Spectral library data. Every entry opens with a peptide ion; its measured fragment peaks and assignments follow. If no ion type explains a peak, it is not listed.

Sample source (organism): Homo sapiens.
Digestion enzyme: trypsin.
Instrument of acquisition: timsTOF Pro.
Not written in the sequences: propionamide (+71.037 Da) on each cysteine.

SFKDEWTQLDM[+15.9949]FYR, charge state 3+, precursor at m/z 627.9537
431.157: 10 int. DEW
545.252: 9 y8(2+)
559.268: 10 b9-18(2+)
568.290: 9 y4-64
607.274: 26 b5
632.286: 31 y4
683.313: 31 y5-64
747.318: 100 y5
775.338: 9 b6-18
793.350: 31 b6
824.374: 14 y12(2+)
860.393: 67 y6
876.397: 17 b7-18
877.389: 15 b7-17
894.399: 25 b7
924.453: 11 y7-64
988.459: 29 y7
1022.458: 20 b8
Conf.: 99%

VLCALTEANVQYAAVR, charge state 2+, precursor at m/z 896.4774
288.140: 11 int. LC
345.226: 10 y3
359.175: 18 int. LCA
387.207: 22 b3
416.264: 22 y4
458.243: 22 b4
460.220: 16 int. CALT
472.260: 26 int. LCAL
543.330: 29 a5
571.326: 54 b5
579.329: 41 y5
644.379: 8 a6
654.365: 19 b6-18
672.375: 28 b6
707.385: 66 y6
806.453: 19 y7
887.472: 22 parent-18(2+)
920.499: 52 y8
991.531: 71 y9
1085.572: 12 b10
1120.569: 71 y10
1221.621: 100 y11
1334.699: 11 y12
1405.735: 28 y13
Conf.: 99%

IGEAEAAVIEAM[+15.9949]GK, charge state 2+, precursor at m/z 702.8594
258.110: 31 int. GEA
287.173: 7 y3-64
300.157: 19 b3
314.172: 19 int. IEA
351.171: 28 y3
358.208: 16 y4-64
371.194: 34 b4
387.150: 31 int. GEAE
401.170: 7 int. EAEA
413.243: 14 int. AVIE
422.208: 35 y4
482.223: 6 b5-18
487.253: 12 y5-64
500.234: 23 b5
543.275: 6 a6
551.249: 55 y5
571.276: 27 b6
600.333: 36 y6-64
624.299: 9 b7-18
642.311: 21 b7
664.335: 84 y6
699.403: 54 y7-64
763.400: 79 y7
770.440: 48 y8-64
834.442: 97 y8
841.478: 31 y9-64
905.477: 100 y9
1034.520: 65 y10
1105.561: 25 y11
1291.616: 24 y13
Conf.: 99%

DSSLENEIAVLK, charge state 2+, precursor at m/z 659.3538
272.089: 31 b3-18
290.101: 6 b3
357.180: 7 int. LEN
359.270: 8 y3
385.176: 11 b4-18
403.180: 13 b4
428.215: 12 int. NEIA
430.305: 25 y4
486.222: 8 int. LENE
504.234: 5 a5
514.213: 6 b5-18
532.224: 5 b5
543.388: 20 y5
549.315: 15 y10-18(2+)
672.429: 25 y6
769.454: 5 y7-17
775.313: 11 b7
786.472: 64 y7
897.503: 24 y8-18
915.518: 100 y8
1028.599: 25 y9
1115.630: 17 y10
Conf.: 99%

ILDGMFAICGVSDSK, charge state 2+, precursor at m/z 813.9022
349.174: 15 y3
436.206: 57 y4
530.265: 22 b5
535.272: 14 y5
592.297: 56 y6
730.361: 12 b7-18
748.326: 17 y7-18
748.364: 20 b7
757.359: 13 y14(2+)
766.343: 95 y7
861.445: 29 b8
879.421: 58 y8
950.458: 100 y9
1097.531: 67 y10
1285.579: 18 y12
1400.604: 23 y13
Conf.: 99%